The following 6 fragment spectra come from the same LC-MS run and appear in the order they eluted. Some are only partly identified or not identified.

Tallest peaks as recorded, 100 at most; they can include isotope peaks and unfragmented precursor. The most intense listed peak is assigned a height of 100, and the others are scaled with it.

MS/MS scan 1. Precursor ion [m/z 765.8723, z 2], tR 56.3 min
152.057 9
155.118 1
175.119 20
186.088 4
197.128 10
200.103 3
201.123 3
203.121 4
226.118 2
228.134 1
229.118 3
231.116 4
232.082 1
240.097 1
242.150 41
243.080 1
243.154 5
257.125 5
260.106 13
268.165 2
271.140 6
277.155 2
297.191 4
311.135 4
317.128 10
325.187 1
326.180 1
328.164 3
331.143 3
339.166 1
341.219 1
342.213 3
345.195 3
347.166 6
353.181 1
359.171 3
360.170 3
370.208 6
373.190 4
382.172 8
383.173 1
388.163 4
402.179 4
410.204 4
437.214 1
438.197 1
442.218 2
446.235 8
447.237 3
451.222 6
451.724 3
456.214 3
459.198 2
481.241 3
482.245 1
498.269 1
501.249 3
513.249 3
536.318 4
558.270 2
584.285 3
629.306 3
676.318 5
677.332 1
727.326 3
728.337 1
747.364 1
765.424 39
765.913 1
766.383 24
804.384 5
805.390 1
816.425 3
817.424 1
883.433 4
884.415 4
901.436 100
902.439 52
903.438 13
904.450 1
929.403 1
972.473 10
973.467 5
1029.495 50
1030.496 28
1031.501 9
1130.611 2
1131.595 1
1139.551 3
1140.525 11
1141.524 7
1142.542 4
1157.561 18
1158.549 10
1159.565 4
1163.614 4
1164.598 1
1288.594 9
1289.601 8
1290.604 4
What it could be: none found
Some peaks fit a peptide that may have been co-isolated: AAVMQGAPGATEVGDR/2 at m/z 765.37, with 175.119 y(1); 242.150 b(3); 347.166 y(3); 373.190 b(4); 446.235 y(4); 501.249 b(5); 558.270 b(6); 629.306 b(7); 747.364 y(7); 804.384 y(8); 901.436 y(9); 972.473 y(10); 1029.495 y(11); 1157.561 y(12); 1288.594 y(13)

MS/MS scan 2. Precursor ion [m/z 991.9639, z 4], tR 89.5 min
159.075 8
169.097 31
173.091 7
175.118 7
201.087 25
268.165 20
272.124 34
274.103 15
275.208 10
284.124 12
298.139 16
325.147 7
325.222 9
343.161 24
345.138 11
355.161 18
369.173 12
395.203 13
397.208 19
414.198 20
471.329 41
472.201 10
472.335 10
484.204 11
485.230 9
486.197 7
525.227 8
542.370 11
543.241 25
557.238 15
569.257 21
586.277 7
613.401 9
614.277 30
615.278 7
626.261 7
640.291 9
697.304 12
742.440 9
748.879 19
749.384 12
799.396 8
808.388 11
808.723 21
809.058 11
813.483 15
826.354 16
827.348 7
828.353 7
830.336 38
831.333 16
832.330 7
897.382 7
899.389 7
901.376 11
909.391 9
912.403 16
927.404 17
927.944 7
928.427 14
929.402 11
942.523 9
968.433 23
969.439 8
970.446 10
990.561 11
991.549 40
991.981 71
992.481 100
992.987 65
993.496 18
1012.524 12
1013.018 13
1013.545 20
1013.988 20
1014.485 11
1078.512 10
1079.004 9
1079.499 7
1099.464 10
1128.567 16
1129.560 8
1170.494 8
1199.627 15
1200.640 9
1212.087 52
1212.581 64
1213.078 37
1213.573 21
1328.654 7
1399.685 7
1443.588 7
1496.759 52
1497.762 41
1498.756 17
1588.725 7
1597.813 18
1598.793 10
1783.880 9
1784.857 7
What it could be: unknown

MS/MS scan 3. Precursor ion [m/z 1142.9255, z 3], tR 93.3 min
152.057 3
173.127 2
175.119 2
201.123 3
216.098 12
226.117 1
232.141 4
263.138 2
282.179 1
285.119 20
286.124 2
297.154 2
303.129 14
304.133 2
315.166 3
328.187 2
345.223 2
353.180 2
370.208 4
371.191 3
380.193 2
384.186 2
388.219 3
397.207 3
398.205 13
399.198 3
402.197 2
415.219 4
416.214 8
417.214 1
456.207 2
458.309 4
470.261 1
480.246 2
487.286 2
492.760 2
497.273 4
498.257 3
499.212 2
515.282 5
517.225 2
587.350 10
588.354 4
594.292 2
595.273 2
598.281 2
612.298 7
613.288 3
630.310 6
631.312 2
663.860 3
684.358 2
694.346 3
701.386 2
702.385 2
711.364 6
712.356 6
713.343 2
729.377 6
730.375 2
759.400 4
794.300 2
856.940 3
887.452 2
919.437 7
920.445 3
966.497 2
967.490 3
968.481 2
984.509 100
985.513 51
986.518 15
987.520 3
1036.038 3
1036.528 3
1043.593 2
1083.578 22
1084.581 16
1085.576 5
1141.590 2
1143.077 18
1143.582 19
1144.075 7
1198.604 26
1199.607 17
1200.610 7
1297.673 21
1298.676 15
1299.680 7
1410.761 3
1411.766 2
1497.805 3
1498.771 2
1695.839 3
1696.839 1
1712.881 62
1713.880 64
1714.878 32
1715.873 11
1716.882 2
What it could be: no confident match

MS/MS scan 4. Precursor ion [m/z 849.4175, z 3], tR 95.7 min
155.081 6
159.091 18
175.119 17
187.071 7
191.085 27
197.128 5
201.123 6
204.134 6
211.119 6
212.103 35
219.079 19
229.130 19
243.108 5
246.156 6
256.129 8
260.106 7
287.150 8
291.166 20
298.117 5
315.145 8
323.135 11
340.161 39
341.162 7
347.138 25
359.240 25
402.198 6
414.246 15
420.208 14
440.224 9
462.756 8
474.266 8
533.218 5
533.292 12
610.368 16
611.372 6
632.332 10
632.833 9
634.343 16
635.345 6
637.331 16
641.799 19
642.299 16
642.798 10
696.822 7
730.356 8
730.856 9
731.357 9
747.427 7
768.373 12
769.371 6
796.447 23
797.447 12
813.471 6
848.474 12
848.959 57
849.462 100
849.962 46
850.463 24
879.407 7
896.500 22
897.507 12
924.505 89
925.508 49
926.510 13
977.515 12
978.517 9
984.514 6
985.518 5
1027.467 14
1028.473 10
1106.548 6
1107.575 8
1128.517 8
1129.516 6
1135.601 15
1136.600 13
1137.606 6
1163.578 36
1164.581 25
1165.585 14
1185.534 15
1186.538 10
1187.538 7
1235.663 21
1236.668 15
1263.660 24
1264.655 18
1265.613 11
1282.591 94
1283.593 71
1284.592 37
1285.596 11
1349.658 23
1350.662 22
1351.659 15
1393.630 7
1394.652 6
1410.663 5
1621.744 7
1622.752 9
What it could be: none found
Some peaks fit a peptide that may have been co-isolated: GVTRPVWQPNQPGTMQMYDLAR/3 at m/z 849.08, with 175.119 y(1); 246.156 y(2); 359.240 y(3); 414.246 b(4); 474.266 y(4); 610.368 b(6); 637.331 y(5); 768.373 y(6); 796.447 b(7); 924.505 b(8); 1027.467 y(8); 1128.517 y(9); 1135.601 b(10); 1185.534 y(10); 1263.660 b(11); 1282.591 y(11); 1621.744 y(14)

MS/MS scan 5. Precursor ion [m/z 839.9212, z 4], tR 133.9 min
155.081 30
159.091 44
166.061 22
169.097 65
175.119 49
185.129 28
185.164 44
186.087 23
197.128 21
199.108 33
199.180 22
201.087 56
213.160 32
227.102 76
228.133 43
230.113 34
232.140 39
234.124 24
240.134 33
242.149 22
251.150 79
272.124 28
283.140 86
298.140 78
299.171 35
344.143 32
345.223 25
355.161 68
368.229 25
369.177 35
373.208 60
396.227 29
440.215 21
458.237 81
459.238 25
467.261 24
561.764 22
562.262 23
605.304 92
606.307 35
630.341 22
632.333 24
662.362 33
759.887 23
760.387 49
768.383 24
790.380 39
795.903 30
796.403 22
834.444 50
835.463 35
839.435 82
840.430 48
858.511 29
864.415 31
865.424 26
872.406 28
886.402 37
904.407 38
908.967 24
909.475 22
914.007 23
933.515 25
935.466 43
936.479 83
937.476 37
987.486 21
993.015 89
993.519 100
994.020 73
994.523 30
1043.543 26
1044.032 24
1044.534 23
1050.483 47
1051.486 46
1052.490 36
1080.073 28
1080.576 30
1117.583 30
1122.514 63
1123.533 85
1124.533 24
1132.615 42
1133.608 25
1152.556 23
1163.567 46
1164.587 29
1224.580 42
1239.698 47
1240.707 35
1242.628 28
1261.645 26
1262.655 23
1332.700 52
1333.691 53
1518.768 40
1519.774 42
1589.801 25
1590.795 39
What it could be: no peptide assigned
Some peaks fit a peptide that may have been co-isolated: IEKPAAVEAFDAILDASDGIM[Oxidation]VAR/3 at m/z 840.10, with 175.119 y(1); 345.223 y(3); 662.362 y(6); 935.466 y(9); 1050.483 y(10); 1163.567 y(11); 1242.628 b(12)

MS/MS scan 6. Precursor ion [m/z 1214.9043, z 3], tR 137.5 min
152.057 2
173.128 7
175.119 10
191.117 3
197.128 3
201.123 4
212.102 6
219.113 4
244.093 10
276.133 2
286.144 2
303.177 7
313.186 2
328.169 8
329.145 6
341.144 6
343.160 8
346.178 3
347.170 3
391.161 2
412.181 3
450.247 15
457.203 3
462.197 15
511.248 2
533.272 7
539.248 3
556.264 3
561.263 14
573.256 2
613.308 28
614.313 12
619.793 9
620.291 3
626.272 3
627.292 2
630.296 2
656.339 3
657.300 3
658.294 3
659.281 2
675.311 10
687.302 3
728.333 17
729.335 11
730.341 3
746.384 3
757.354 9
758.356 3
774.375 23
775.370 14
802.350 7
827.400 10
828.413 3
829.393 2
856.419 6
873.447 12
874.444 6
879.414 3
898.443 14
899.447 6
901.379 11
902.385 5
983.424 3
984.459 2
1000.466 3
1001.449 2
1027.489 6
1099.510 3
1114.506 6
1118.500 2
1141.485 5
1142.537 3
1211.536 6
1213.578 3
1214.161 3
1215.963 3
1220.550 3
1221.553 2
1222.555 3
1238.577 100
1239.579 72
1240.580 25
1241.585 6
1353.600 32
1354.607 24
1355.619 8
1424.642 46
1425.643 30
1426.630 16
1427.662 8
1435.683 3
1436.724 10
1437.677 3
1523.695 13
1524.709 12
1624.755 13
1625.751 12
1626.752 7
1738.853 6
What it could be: none found

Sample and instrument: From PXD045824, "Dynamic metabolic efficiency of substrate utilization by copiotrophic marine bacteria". The study's record names Alteromonas macleodii and Ruegeria pomeroyi DSS-3. The sample: strain: DSS-3; material: cells; medium: glucose + acetate. Protease for the digest: trypsin. Spectrometer: Orbitrap Fusion.